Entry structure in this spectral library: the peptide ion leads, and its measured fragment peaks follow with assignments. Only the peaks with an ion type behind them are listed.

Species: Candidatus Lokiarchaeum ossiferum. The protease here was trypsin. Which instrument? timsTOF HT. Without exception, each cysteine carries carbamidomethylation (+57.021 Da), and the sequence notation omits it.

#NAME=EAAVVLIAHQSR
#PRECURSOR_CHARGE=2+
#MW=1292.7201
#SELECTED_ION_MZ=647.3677
#1 272.121,0.122 [b3]
#2 312.228,0.166 [int VVL]
#3 343.196,0.101 [a4]
#4 371.198,0.265 [b4]
#5 442.265,0.081 [a5]
#6 452.252,0.124 [b5-H2O]
#7 470.253,0.158 [b5]
#8 527.267,0.364 [y4]
#9 582.843,0.320 [y11^2+]
#10 583.346,0.548 [b6]
#11 598.311,0.187 [y5]
#12 638.866,0.132 [precursor-NH3^2+]
#13 694.364,0.098 [y6-NH3]
#14 696.431,0.173 [b7]
#15 711.386,0.621 [y6]
#16 824.475,1.000 [y7]
#17 923.544,0.396 [y8]
#18 1032.596,0.111 [b10]
#19 1093.649,0.093 [y10]
#20 1102.582,0.150 [b11-NH3]
Posterior probability: 0.99

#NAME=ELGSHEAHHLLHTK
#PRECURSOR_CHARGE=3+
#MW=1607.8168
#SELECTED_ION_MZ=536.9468
#1 215.137,0.038 [a2]
#2 248.160,0.057 [y2]
#3 365.719,0.047 [y6-H2O^2+]
#4 367.208,0.041 [y3-H2O]
#5 374.726,0.121 [y6^2+]
#6 385.218,0.073 [y3]
#7 411.161,0.025 [int GSHE]
#8 422.196,0.024 [b8-H2O^2+]
#9 443.254,0.043 [y7^2+]
#10 456.239,0.124 [y12^3+]
#11 478.775,0.036 [y8^2+]
#12 480.296,0.032 [y4-H2O]
#13 490.717,0.054 [b9-H2O^2+]
#14 493.933,0.076 [y13^3+]
#15 498.304,0.078 [y4]
#16 499.728,0.044 [b9^2+]
#17 506.238,0.041 [b5-H2O]
#18 530.944,1.000 [precursor-H2O^3+]
#19 534.286,0.032 [y9-H2O^2+]
#20 543.297,0.069 [y9^2+]
#21 543.800,0.085 [y9^2+ isotope]
#22 547.265,0.039 [b10-H2O^2+]
#23 547.767,0.043 [b10-H2O^2+ isotope]
#24 593.378,0.052 [y5-H2O]
#25 602.820,0.042 [y10-H2O^2+]
#26 611.389,0.159 [y5]
#27 611.826,0.169 [y10^2+]
#28 635.283,0.063 [b6-H2O]
#29 646.332,0.025 [y11-H2O^2+]
#30 653.283,0.036 [b6]
#31 655.342,0.088 [y11^2+]
#32 672.334,0.059 [b12-H2O^2+]
#33 674.850,0.133 [y12-H2O^2+]
#34 683.854,0.698 [y12^2+]
#35 706.316,0.124 [b7-H2O]
#36 722.861,0.034 [b13-H2O^2+]
#37 723.362,0.046 [b13-H2O^2+ isotope]
#38 724.326,0.021 [b7]
#39 730.441,0.023 [y6-H2O]
#40 731.396,0.036 [y13-H2O^2+]
#41 731.867,0.056 [b13^2+]
#42 732.371,0.057 [b13^2+ isotope]
#43 740.399,0.095 [y13^2+]
#44 748.447,0.126 [y6]
#45 843.374,0.154 [b8-H2O]
#46 861.387,0.075 [b8]
#47 885.505,0.046 [y7]
#48 956.530,0.031 [y8]
#49 980.436,0.020 [b9-H2O]
#50 1085.581,0.033 [y9]
#51 1206.597,0.022 [b11-H2O]
Posterior probability: 0.99

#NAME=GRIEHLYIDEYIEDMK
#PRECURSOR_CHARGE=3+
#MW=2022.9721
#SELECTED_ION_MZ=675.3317
#1 278.149,0.597 [y2]
#2 297.165,0.172 [b5^2+]
#3 353.700,0.736 [b6^2+]
#4 393.179,0.227 [y3]
#5 435.239,1.000 [b7^2+]
#6 456.257,0.213 [b4]
#7 491.779,0.517 [b8^2+]
#8 549.293,0.149 [b9^2+]
#9 549.791,0.158 [b9^2+ isotope]
#10 593.310,0.567 [b5]
#11 613.813,0.776 [b10^2+]
#12 635.304,0.118 [y5]
#13 659.801,0.133 [y10^2+]
#14 669.328,0.153 [precursor-H2O^3+]
#15 695.340,0.215 [b11^2+]
#16 706.404,0.349 [b6]
#17 798.367,0.390 [y6]
#18 869.459,0.140 [b7]
#19 873.921,0.142 [b14^2+]
#20 874.416,0.171 [b14^2+ isotope]
#21 1042.443,0.644 [y8]
#22 1155.525,0.182 [y9]
Posterior probability: 0.99

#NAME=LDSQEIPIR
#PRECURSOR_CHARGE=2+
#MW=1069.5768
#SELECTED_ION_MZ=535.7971
#1 229.115,0.051 [b2]
#2 345.140,0.083 [int SQE]
#3 368.229,0.064 [y3-NH3]
#4 378.229,0.068 [y6^2+]
#5 385.255,0.535 [y3]
#6 412.733,0.097 [y7-H2O^2+]
#7 498.340,0.558 [y4]
#8 526.787,0.056 [precursor-H2O^2+]
#9 555.236,0.081 [b5-H2O]
#10 573.255,0.230 [b5]
#11 609.369,0.128 [y5-H2O]
#12 627.382,0.482 [y5]
#13 668.325,0.047 [b6-H2O]
#14 686.336,0.119 [b6]
#15 755.443,0.198 [y6]
#16 825.441,0.056 [y7-NH3]
#17 842.472,1.000 [y7]
#18 957.501,0.592 [y8]
Posterior probability: 0.99